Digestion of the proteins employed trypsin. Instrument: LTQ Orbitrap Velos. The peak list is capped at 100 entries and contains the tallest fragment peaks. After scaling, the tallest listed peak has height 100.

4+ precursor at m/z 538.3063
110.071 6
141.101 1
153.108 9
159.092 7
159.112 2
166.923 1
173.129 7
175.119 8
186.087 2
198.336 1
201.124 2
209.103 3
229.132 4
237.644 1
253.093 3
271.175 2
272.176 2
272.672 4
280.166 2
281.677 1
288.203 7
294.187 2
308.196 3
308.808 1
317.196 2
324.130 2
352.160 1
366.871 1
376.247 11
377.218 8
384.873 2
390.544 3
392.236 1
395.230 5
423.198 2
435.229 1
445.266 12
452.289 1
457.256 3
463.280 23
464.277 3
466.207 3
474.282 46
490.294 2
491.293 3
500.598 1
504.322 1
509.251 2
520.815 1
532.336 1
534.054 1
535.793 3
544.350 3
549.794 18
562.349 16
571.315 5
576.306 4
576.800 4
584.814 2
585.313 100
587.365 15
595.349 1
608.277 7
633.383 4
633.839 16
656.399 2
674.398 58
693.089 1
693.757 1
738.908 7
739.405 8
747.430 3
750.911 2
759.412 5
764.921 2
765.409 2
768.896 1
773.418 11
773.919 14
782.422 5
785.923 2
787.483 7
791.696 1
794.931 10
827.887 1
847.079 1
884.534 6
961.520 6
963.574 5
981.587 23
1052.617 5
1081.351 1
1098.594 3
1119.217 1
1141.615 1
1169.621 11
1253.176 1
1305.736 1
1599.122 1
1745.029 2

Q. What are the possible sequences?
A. (+304.21)-ASVANVDHAPPLSIWLR [99%]

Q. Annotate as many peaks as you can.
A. imm. H (110.07) | imm. W (159.09) | internal LS-CO (173.13) | y1 (175.12) | internal AN (186.09) | internal LS (201.12) | internal HA (209.10) | y3-NH3²⁺ (229.13) | y3²⁺ (237.64) | internal DH (253.09) | y2-NH3 (271.18) | y2 (288.20) | y4²⁺ (294.19) | internal PPL (308.20) | internal DHA (324.13) | internal VDH (352.16) | b1 (376.25) | internal PPLS (395.23) | internal VDHA (423.20) | b2-H2O (445.27) | y3-NH3 (457.26) | b2 (463.28) | internal NVDH (466.21) | y3 (474.28) | y8²⁺ (491.29) | parent-NH3⁴⁺ (534.05) | b8²⁺ (549.79) | b3 (562.35) | b9-H2O²⁺ (576.31) | b9-NH3²⁺ (576.80) | b9²⁺ (585.31) | y4 (587.37) | y10²⁺ (595.35) | b4 (633.38) | b10²⁺ (633.84) | y5 (674.40) | b12²⁺ (738.91) | b12²⁺+i (739.41) | b5 (747.43) | y13²⁺ (759.41) | b13-H2O²⁺ (773.42) | b13-NH3²⁺ (773.92) | b13²⁺ (782.42) | y14-H2O²⁺ (785.92) | y6 (787.48) | y14²⁺ (794.93) | y7 (884.53) | b7 (961.52) | y8-H2O (963.57) | y8 (981.59) | y9 (1052.62) | b8 (1098.59) | b9 (1169.62)

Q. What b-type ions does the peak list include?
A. b1, b2, b3, b4, b5, b7, b8, b9, b10, b12 and b13.